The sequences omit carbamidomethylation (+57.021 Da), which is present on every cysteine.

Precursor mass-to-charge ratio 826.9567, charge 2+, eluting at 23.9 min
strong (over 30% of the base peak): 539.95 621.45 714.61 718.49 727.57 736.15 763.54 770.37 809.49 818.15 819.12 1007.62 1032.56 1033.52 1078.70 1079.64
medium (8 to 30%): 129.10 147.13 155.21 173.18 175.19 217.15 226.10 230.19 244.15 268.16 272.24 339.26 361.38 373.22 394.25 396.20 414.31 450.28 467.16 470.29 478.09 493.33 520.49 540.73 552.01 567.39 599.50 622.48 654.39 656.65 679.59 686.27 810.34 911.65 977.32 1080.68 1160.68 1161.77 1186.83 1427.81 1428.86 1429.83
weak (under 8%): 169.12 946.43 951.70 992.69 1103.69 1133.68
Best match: unknown
Neutral mass: 1651.899 Da

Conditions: The sample originates from Arabidopsis thaliana. Conditions of this sample: material: seedlings; time: 10 days old. Digested with trypsin. MS used: Orbitrap Fusion. Fragment masses are of low resolution, good to about 0.5 m/z.